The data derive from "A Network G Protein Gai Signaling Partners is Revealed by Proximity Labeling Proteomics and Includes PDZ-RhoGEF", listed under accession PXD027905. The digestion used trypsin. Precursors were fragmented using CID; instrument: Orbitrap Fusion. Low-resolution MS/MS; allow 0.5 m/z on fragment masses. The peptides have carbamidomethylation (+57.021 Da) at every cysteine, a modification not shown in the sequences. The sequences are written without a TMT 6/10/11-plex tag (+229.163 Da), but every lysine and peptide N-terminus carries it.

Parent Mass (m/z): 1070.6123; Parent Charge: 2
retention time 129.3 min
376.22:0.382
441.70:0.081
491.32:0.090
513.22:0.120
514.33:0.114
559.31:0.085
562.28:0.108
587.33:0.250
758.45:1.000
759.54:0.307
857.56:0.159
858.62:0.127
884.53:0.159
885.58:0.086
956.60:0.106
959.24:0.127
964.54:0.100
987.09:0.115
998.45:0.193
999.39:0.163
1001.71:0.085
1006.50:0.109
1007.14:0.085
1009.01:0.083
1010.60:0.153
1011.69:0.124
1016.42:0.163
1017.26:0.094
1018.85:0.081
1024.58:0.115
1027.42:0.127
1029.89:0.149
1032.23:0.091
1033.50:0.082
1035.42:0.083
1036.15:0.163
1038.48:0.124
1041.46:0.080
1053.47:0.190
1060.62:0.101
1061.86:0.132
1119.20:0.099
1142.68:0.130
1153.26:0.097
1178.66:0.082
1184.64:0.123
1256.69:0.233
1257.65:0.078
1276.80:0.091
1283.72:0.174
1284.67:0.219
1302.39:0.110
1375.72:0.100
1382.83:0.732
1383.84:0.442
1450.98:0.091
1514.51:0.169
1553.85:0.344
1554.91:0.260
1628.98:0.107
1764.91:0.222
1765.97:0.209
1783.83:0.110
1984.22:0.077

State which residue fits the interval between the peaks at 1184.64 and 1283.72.
The interval measures 99.08 and matches valine (V), residue mass 99.07.

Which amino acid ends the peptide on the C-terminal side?
Lysine (K).

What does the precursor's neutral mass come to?
Subtract 1.00728 from the m/z and multiply the result by 2: 2139.210 Da.

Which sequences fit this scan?
QTQPTVNWVVPVADK (confident, 99%)

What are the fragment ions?
  376.22 y1
  491.32 y2
  562.28 y3
  758.45 y5
  857.56 y6
  956.60 y7
  1142.68 y8
  1256.69 y9
  1553.85 y12
  587.33 b3
  884.53 b6
  998.45 b7
  1184.64 b8
  1283.72 b9
  1382.83 b10
  1764.91 b14
  559.31 a3
  1061.86 precursor-H2O++
  759.54 y5 iso1
  885.58 b6 iso1
  1257.65 y9 iso1
  1383.84 b10 iso1
  1554.91 y12 iso1

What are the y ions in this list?
y1, y2, y3, y5, y6, y7, y8, y9 and y12.

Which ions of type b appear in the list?
b3, b6, b7, b8, b9, b10 and b14.

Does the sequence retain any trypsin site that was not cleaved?
Missed sites: 0.

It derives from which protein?
Epidermal growth factor receptor substrate 15-like 1 (EPS15L1, Q9UBC2), residues 262 to 276.